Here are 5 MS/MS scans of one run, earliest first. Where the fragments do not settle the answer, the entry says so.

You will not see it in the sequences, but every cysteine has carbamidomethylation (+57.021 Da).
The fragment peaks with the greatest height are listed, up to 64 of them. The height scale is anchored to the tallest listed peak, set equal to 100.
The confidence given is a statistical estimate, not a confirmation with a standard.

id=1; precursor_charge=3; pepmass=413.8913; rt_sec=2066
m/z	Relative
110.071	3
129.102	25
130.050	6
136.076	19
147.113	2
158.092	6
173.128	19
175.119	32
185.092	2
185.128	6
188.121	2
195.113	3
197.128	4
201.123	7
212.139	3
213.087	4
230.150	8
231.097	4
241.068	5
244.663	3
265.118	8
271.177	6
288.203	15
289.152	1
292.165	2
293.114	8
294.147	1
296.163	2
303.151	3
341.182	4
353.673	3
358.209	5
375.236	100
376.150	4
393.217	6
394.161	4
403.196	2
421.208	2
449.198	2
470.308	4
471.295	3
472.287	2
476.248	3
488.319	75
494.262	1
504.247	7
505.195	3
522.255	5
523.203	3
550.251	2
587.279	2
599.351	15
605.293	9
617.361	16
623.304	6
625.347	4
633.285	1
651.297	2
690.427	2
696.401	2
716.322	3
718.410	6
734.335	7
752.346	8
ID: TKYETELSLR [0.80]; TKYQ(deam)TELSLR [0.10]
Ion assignments for the first candidate: [(136.076, "imm Y"), (158.092, "y(1)-17"), (173.128, "int LS-28"), (175.119, "y(1)"), (188.121, "y(3)(2+)"), (201.123, "int LS"), (212.139, "b(2)-18"), (213.087, "int ET-18"), (230.150, "b(2)"), (231.097, "int ET"), (244.663, "y(4)(2+)"), (265.118, "int YE-28"), (271.177, "y(2)-17"), (288.203, "y(2)"), (292.165, "int KY"), (293.114, "int YE"), (303.151, "b(5)-18(2+)"), (358.209, "y(3)-17"), (375.236, "y(3)"), (376.150, "int YET-18"), (393.217, "b(3)"), (394.161, "int YET"), (403.196, "int KYE-18"), (421.208, "int KYE"), (470.308, "y(4)-18"), (471.295, "y(4)-17"), (488.319, "y(4)"), (494.262, "a(4)"), (504.247, "b(4)-18"), (522.255, "b(4)"), (523.203, "int YETE"), (599.351, "y(5)-18"), (605.293, "b(5)-18"), (617.361, "y(5)"), (623.304, "b(5)"), (718.410, "y(6)"), (734.335, "b(6)-18"), (752.346, "b(6)")]

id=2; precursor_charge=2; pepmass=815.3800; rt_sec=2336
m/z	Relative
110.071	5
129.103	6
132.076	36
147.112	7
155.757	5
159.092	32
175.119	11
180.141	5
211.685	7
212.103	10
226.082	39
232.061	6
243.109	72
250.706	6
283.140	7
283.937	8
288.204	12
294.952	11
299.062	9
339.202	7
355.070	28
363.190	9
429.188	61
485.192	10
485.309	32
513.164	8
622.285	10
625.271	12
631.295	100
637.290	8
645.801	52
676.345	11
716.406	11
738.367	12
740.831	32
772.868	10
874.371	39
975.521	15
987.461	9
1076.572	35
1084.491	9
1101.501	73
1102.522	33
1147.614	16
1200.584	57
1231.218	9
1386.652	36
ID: NQWVNLNEPEEEK via the M+1 peak [0.90]
Intensity explained: 53%
Bonds covered: 7 of 12
Source protein: Protein transport protein Sec16A (SEC16A, O15027)
Protein's organism: Homo sapiens
Order taken from the database: N1-Q2, N7-E8, P9-E12
Ion assignments: [(129.103, "y(1)-18"), (147.112, "y(1)"), (159.092, "imm W"), (226.082, "b(2)-17"), (243.109, "b(2)"), (429.188, "b(3)"), (625.271, "b(5)-17"), (631.295, "y(5)"), (874.371, "y(7)"), (987.461, "y(8)"), (1084.491, "y(9)-17"), (1101.501, "y(9)"), (1200.584, "y(10)"), (1386.652, "y(11)")]

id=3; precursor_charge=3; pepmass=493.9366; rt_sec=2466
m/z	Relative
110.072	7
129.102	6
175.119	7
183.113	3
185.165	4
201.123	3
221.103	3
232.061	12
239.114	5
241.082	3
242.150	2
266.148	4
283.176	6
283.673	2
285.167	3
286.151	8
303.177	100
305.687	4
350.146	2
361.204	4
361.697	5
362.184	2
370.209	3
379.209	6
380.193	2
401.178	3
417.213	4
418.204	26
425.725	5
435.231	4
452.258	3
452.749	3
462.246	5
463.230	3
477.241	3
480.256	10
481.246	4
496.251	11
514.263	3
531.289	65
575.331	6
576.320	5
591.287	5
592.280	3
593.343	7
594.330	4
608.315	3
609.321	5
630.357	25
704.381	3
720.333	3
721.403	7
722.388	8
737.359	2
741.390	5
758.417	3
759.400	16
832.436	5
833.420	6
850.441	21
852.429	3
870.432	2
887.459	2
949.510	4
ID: LQHTLQQ(deam)VLDQR [0.90]; LQHTLQ(deam)QVLDQR [0.05]
Intensity explained: 76%
Bonds covered: 10 of 11
Source protein: DNA fragmentation factor subunit alpha (DFFA, O00273)
Protein's organism: Homo sapiens
Order taken from the database: L1-Q2
Ion assignments for the first candidate: [(110.072, "imm H"), (175.119, "y(1)"), (221.103, "int HT-18"), (239.114, "int HT"), (242.150, "b(2)"), (266.148, "y(4)(2+)"), (285.167, "y(2)-18"), (286.151, "y(2)-17"), (303.177, "y(2)"), (361.204, "b(6)(2+)"), (362.184, "b(3)-17"), (379.209, "b(3)"), (401.178, "y(3)-17"), (417.213, "b(7)-17(2+)"), (418.204, "y(3)"), (425.725, "b(7)(2+)"), (435.231, "y(7)-18(2+)"), (452.258, "a(4)"), (462.246, "b(4)-18"), (463.230, "b(4)-17"), (480.256, "b(4)"), (514.263, "y(4)-17"), (531.289, "y(4)"), (575.331, "b(5)-18"), (593.343, "b(5)"), (630.357, "y(5)"), (721.403, "b(6)"), (741.390, "y(6)-18"), (759.400, "y(6)"), (832.436, "b(7)-18"), (833.420, "b(7)-17"), (850.441, "b(7)"), (870.432, "y(7)-17"), (887.459, "y(7)"), (949.510, "b(8)")]

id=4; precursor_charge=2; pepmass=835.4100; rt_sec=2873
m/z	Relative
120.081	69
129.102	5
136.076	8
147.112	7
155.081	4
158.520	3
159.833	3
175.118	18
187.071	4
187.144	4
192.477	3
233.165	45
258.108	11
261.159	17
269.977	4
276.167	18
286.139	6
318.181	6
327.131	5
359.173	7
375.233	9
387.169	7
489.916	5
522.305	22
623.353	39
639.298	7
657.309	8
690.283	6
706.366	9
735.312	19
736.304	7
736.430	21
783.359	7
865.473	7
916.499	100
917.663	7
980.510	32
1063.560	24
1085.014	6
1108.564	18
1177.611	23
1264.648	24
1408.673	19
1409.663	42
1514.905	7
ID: FLGDEQDQ(deam)ITFVTR [0.99]
Intensity explained: 53%
Bonds covered: 11 of 13
Source protein: E3 ubiquitin-protein ligase HUWE1 (HUWE1, Q7Z6Z7)
Protein's organism: Homo sapiens
Order taken from the database: F1-L2, D4-E5
Ion assignments: [(120.081, "imm F"), (175.118, "y(1)"), (233.165, "a(2)"), (258.108, "int EQ"), (261.159, "b(2)"), (276.167, "y(2)"), (286.139, "int LGD"), (318.181, "b(3)"), (375.233, "y(3)"), (522.305, "y(4)"), (623.353, "y(5)"), (736.430, "y(6)"), (865.473, "y(7)"), (980.510, "y(8)"), (1108.564, "y(9)"), (1409.663, "y(12)")]

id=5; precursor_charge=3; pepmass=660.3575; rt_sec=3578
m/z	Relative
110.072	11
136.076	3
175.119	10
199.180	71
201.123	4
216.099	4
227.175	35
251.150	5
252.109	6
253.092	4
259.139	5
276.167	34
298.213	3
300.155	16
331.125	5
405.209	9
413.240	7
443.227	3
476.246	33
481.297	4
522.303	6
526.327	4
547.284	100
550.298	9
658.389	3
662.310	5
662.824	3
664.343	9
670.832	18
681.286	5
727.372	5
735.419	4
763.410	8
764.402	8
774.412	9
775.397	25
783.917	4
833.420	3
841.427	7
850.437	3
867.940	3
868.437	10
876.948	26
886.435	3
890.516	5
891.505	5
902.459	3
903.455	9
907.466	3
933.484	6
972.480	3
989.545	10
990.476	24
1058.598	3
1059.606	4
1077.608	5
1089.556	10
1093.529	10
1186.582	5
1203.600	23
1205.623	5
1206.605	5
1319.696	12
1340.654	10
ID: LLADLLHNVSQN(deam)IAAETR [0.75]; LLADLLHNVSQ(deam)NIAAETR [0.25]
Source protein: DNA fragmentation factor subunit beta (DFFB, O76075)
Protein's organism: Homo sapiens
Ion assignments for the first candidate: [(110.072, "imm H"), (175.119, "y(1)"), (199.180, "a(2)"), (216.099, "int SQ"), (227.175, "b(2)"), (251.150, "int LH"), (252.109, "int HN"), (259.139, "y(2)-17"), (276.167, "y(2)"), (298.213, "b(3)"), (300.155, "int LAD"), (331.125, "int SQN(deam)"), (405.209, "y(3)"), (413.240, "b(4)"), (443.227, "y(8)-18(2+)"), (476.246, "y(4)"), (526.327, "b(5)"), (547.284, "y(5)"), (670.832, "y(12)(2+)"), (727.372, "y(13)(2+)"), (775.397, "y(7)"), (783.917, "y(14)(2+)"), (841.427, "y(15)(2+)"), (867.940, "y(16)-18(2+)"), (868.437, "y(16)-17(2+)"), (876.948, "y(16)(2+)"), (886.435, "y(8)-17"), (890.516, "b(8)"), (903.455, "y(8)"), (933.484, "y(17)(2+)"), (972.480, "y(9)-18"), (990.476, "y(9)"), (1058.598, "b(10)-18"), (1089.556, "y(10)"), (1203.600, "y(11)"), (1319.696, "b(12)"), (1340.654, "y(12)")]

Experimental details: Sample organism: Homo sapiens. Proteolysis was carried out with trypsin. Which fragmentation method? HCD.